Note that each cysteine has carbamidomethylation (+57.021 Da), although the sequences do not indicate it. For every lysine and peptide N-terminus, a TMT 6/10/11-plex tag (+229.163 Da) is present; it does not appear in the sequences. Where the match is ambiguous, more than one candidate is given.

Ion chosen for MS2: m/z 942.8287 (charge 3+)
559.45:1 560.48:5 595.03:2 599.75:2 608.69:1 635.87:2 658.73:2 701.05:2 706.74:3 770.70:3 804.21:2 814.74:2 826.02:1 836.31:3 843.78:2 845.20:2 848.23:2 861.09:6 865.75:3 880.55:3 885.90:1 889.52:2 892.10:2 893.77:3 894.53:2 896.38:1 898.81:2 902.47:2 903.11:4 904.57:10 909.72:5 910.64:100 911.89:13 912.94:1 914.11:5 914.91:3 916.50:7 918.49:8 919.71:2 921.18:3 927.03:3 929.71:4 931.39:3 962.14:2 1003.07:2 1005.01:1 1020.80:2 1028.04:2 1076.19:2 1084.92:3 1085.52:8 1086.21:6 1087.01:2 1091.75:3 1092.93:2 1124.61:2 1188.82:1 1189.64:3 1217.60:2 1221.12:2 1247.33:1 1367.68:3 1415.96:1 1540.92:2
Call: TESVTSGPLSPEGS[+79.9663]PSKSPSK
Conf.: 60%
Alternative assignments: TESVTSGPLS[+79.9663]PEGSPSKSPSK (prob. 10%); TESVTSGPLSPEGSPSKS[+79.9663]PSK (prob. 5%); none of these (prob. 25%)
The site of the modification is ambiguous.
Peak assignments, assuming the first: {"y3": 560.48, "b16-H2O++": 903.11, "precursor-H3PO4+++": 910.64}

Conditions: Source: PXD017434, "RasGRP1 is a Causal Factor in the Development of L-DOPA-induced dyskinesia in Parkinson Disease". The sample was obtained from Mus musculus. Recorded for this sample: material: striatum; treatment: L-DOPA; extract: phosphopeptide enrichment (Fe-NTA). Proteins were cut into peptides with trypsin. MS/MS on Orbitrap Fusion, fragmentation by CID. Low-resolution MS/MS; allow 0.5 m/z on fragment masses.